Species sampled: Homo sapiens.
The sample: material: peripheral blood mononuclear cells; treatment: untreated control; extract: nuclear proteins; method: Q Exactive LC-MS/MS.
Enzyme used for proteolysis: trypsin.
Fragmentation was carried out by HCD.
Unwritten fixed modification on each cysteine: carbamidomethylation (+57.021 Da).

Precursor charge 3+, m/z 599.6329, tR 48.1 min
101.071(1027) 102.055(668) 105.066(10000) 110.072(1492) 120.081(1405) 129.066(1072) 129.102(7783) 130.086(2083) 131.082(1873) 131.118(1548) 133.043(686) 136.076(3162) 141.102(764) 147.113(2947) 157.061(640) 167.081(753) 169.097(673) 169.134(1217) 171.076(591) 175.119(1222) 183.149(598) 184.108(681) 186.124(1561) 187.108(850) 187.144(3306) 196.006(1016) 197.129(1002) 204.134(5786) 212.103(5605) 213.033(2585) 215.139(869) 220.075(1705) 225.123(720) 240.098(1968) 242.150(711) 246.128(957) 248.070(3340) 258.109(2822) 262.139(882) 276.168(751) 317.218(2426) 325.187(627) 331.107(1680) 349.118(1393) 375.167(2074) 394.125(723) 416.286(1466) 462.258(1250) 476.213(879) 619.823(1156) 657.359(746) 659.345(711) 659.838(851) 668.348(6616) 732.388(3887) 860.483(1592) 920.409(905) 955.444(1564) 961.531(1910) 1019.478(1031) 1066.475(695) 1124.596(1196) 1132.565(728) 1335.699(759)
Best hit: SCTLPNYTKGSGDVLGK 99%
Modified residues: only the fixed ones
Molecular formula: C76H125N21O27S
Calculated mass: 1795.8774 Da
Share of listed intensity explained: 52%
Bond coverage: 12 of 16
From protein: Structural maintenance of chromosomes flexible hinge domain-containing protein 1 (SMCHD1, A6NHR9)
Residues: 1709-1725
Species: Homo sapiens
Neutral mass: 1795.877 Da
Marked peaks:
  129.102 y1-18
  668.348 y13(2+)
  204.134 y2
  732.388 y8
  248.070 b2
  136.076 imm Y
  147.113 y1
  317.218 y3
  130.086 y1-17
  375.167 internal-CTL
  961.531 y10
  220.075 a2
  331.107 b3-18
  860.483 y9
  186.124 y2-18
  416.286 y4
  349.118 b3
  1124.596 y11
  619.823 y12(2+)
  476.213 internal-PNYT
  659.838 y13-17(2+)
  187.108 y2-17
  1335.699 y13
  657.359 y7-18
  659.345 y13-18(2+)
  133.043 imm C(cam)
  325.187 internal-LPN